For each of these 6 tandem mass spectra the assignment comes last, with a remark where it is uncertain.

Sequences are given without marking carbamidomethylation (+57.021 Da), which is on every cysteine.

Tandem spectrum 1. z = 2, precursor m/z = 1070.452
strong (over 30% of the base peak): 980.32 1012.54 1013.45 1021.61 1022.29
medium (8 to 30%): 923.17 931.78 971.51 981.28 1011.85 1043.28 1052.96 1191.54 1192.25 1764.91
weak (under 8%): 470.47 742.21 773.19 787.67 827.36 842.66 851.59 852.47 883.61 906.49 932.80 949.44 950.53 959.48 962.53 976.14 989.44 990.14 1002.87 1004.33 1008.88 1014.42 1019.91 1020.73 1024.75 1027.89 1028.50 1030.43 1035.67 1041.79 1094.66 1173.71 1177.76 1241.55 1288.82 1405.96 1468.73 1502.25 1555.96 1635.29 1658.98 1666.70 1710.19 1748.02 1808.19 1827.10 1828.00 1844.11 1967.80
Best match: TPPSNS[Phospho]AVDYPSGDSDHVSK
Confidence in the match: fair, 65%
Next best: T[Phospho]PPSNSAVDYPSGDSDHVSK (speculative, 15%); TPPS[Phospho]NSAVDYPSGDSDHVSK (speculative, 15%)
Peaks accounted for (top candidate): 470.47 -> y4; 827.36 -> y8-NH3; 851.59 -> b9-H3PO4; 923.17 -> y17²⁺; 931.78 -> y9; 932.80 -> y9 13C; 949.44 -> b9; 950.53 -> b9 13C; 971.51 -> y18²⁺; 1021.61 -> p-H3PO4²⁺; 1028.50 -> y10; 1094.66 -> b10-H2O; 1173.71 -> y11-H2O; 1191.54 -> y11 or b11-H2O; 1468.73 -> b14

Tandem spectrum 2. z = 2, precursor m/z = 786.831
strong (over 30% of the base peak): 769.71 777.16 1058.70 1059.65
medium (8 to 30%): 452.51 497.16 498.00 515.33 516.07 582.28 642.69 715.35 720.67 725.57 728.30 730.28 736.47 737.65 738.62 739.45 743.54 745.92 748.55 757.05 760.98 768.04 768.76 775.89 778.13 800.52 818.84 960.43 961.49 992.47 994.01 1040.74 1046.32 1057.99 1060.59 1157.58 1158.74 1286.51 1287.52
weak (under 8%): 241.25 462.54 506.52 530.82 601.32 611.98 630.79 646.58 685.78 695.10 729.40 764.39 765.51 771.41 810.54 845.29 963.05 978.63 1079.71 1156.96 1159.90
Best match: NATEVPS[Phospho]PDYSQGK
Confidence in the match: good, 85%
Next best: something else (speculative, 15%)
Molecular formula: C63H98N17O28P | Order not fixed by the main ion series: N1-T3, P6-D9, Y10-K14
Peaks accounted for: 497.16 -> b5-H2O; 515.33 -> b5; 582.28 -> y5; 960.43 -> y9-H3PO4; 1058.70 -> y9; 1059.65 -> y9 13C; 1157.58 -> y10; 1158.74 -> y10 13C; 1286.51 -> y11; 1287.52 -> y11 13C

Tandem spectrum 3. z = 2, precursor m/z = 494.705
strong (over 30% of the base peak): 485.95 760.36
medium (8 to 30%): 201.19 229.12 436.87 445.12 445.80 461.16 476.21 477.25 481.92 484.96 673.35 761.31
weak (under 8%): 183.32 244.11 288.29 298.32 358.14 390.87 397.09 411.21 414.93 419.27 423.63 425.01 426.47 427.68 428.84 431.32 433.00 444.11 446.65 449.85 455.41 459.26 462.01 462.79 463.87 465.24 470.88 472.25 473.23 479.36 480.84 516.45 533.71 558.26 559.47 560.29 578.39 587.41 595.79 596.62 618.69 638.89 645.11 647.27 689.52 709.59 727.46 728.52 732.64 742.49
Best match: DLSDFS[Phospho]PK
Confidence in the match: good, 85%
Next best: something else (speculative, 15%)
Molecular formula: C40H62N9O18P | Order not fixed by the main ion series: D1-L2, S6-K8
Peaks accounted for: 201.19 -> a2; 229.12 -> b2; 298.32 -> b3-H2O; 411.21 -> y3; 431.32 -> b4; 445.80 -> p-H3PO4²⁺; 485.95 -> p-H2O²⁺; 558.26 -> y4; 647.27 -> b6-H3PO4; 673.35 -> y5; 760.36 -> y6; 761.31 -> y6 13C

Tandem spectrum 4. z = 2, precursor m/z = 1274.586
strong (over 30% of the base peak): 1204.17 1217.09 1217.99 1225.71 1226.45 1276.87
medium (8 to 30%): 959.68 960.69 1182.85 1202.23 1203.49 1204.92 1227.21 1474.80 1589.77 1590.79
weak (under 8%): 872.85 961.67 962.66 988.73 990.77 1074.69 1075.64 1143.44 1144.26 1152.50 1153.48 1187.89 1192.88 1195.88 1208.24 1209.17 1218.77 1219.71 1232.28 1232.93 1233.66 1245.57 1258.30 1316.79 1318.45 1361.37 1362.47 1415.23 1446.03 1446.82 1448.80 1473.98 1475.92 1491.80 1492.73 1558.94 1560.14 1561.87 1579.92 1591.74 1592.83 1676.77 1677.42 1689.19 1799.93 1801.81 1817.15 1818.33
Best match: KGYTS[Phospho]DEELEELDSPLTSIVDK
Confidence in the match: tentative, 60%
Next best: KGYT[Phospho]SDEELEELDSPLTSIVDK (tentative, 40%)
Peaks accounted for (top candidate): 872.85 -> y8; 959.68 -> y9; 960.69 -> y9 13C; 1074.69 -> y10; 1187.89 -> y11; 1225.71 -> p-H3PO4²⁺; 1316.79 -> y12; 1446.03 -> y13; 1474.80 -> b12; 1475.92 -> b12 13C; 1491.80 -> b13-H3PO4; 1492.73 -> b13-H3PO4 13C; 1558.94 -> y14; 1560.14 -> y14 13C; 1589.77 -> b13; 1590.79 -> b13 13C; 1676.77 -> b14; 1799.93 -> y16-NH3; 1817.15 -> y16; 1818.33 -> y16 13C

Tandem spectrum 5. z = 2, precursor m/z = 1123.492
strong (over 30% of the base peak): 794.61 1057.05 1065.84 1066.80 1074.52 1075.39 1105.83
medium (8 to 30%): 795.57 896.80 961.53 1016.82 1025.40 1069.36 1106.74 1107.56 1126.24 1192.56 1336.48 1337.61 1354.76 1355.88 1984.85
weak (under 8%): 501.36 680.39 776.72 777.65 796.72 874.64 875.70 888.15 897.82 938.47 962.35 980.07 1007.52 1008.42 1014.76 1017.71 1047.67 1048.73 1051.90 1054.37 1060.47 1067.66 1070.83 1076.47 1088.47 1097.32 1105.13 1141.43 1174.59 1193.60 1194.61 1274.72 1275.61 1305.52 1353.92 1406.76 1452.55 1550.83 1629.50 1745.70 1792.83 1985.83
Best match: unassigned

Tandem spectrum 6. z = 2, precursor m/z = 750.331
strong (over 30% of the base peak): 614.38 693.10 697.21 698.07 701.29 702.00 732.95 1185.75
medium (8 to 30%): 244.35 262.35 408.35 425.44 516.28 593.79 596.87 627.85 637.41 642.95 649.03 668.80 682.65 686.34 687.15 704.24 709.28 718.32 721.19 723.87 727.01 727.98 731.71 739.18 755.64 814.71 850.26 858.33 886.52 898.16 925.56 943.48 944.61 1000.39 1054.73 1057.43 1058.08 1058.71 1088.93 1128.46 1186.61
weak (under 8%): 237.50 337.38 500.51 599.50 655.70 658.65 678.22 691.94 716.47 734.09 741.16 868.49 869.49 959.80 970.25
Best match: GASVGAGGESLGQS[Phospho]SR
Confidence in the match: fair, 65%
Next best: GASVGAGGESLGQSS[Phospho]R (speculative, 35%)
Peaks accounted for (top candidate): 262.35 -> y2; 425.44 -> b6-H2O; 500.51 -> b7; 516.28 -> y5-H3PO4; 614.38 -> y5; 637.41 -> y14-H3PO4²⁺; 642.95 -> y13²⁺; 686.34 -> b9; 701.29 -> p-H3PO4²⁺; 716.47 -> y7-H3PO4; 868.49 -> b11-H2O; 869.49 -> b11-NH3; 886.52 -> b11; 925.56 -> b12-H2O or y8-H2O; 943.48 -> y8 or b12; 1000.39 -> y9; 1057.43 -> y10; 1128.46 -> y11; 1185.75 -> y12

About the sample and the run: The sample was sourced from Arabidopsis thaliana. The spectra were recorded on LTQ Orbitrap. Fragment m/z values are accurate only to about 0.5.